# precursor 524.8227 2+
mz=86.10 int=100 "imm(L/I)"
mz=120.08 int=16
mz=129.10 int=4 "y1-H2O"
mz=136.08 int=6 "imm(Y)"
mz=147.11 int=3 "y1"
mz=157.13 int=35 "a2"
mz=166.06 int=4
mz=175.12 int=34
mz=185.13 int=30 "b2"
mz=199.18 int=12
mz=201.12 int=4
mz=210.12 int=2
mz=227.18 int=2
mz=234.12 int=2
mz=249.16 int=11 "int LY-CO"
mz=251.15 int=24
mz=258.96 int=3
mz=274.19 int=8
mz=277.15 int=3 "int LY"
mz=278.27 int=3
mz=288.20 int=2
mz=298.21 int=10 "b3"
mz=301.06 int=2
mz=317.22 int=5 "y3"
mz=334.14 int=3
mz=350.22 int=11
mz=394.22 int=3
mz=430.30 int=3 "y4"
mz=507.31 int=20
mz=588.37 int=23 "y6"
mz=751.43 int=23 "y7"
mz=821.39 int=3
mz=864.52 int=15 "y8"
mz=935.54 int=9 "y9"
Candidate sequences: {"LALYGTLGLK": 0.99}
Error: -1.9 ppm
Matched intensity: 64%
Protein: Sporulation protein RMD8 (RMD8, P43620)
Location: 537-546

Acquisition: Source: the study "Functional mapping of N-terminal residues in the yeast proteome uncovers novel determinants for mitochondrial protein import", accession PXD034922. This one is from Saccharomyces cerevisiae. enzyme=trypsin. The instrument was Q Exactive, and the fragmentation method was HCD.